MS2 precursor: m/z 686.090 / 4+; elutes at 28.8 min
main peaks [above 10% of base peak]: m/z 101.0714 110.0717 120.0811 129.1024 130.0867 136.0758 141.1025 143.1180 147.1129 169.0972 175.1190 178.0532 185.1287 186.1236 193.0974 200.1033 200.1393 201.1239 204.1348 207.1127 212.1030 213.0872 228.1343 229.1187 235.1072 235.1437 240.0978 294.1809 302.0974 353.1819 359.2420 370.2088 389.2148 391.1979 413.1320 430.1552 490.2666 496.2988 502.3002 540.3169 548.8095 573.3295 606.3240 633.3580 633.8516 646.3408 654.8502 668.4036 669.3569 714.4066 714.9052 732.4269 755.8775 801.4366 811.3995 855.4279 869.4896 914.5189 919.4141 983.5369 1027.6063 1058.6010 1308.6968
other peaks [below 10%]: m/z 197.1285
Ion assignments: 175.1190 (y1), 359.2420 (y3), 496.2988 (y4), 633.3580 (y5), 732.4269 (y6), 869.4896 (y7), 983.5369 (y8), 548.8095 (y9 2+), 606.3240 (y10 2+), 1308.6968 (y11), 654.8502 (y11 2+), 755.8775 (y13 2+), 855.4279 (y15 2+), 228.1343 (b2), 391.1979 (b3), 490.2666 (b4), 919.4141 (b8), 646.3408 (y11-NH3 2+), 811.3995 (y14-NH3 2+), 200.1393 (a2), 185.1287 (internal-IA), 200.1033 (internal-AQ), 201.1239 (internal-DI-CO), 213.0872 (internal-DP), 229.1187 (internal-DI), 302.0974 (internal-GED), 430.1552 (internal-QGED), 101.0714 (immonium Q), 110.0717 (immonium H), 136.0758 (immonium Y)
Peptide call: [Carbamidomethyl]-GLYVQGEDIAQSDPDINHVHHALR
Confidence: 75%
Close rivals: another sequence or form (25%)

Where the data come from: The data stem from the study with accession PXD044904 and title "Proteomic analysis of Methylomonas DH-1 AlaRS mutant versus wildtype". Sample origin: Methylomonas sp. The study asks why a single-point mutation (L219M) in alanyl-tRNA synthetase raises lactate tolerance in the methanotroph Methylomonas sp. DH-1. Whole-cell proteomes of strains carrying wild-type AlaRS or AlaRS L219M were compared under normal growth and lactate stress. Sample conditions: strain: DH-1; material: cells; medium: nitrate mineral salts medium with 20% methane. Protein cleavage by trypsin. Instrument and fragmentation method: Q Exactive Plus, HCD.